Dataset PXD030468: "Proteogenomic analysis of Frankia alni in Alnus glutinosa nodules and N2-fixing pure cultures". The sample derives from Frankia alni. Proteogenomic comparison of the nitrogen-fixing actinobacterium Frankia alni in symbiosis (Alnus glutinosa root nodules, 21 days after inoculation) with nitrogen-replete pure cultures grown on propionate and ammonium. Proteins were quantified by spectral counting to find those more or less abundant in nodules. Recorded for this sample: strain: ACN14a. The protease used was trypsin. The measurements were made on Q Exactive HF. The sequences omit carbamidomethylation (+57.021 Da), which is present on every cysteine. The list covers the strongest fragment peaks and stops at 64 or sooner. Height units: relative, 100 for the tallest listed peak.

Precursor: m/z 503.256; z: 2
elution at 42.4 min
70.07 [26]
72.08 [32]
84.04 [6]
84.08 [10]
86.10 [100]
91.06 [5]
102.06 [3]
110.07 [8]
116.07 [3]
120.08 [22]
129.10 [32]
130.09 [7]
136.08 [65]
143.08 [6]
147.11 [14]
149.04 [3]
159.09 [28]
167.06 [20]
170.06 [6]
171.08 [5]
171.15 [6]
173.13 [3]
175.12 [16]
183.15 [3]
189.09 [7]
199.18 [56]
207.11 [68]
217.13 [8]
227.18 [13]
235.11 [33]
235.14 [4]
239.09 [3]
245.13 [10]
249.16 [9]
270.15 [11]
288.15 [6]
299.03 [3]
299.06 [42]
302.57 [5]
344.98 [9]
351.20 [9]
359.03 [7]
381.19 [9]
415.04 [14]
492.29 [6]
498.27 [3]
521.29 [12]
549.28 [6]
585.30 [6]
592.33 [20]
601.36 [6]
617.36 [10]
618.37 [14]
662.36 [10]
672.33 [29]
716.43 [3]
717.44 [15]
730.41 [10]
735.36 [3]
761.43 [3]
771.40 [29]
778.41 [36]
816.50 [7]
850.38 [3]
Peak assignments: 147.11 is y1 | 351.20 is y3 | 498.27 is y4 | 585.30 is y5 | 672.33 is y6 | 771.40 is y7 | 235.11 is b2 | 129.10 is y1-18 | 130.09 is y1-17 | 207.11 is a2 | 72.08 is Imm-V | 84.08 is Imm-K-17 | 120.08 is Imm-F | 136.08 is Imm-Y
Leading candidate: AYVSSFGFK
Match probability: 99%
Cleavages seen: 6 of 8; Observed mass: 1004.497 Da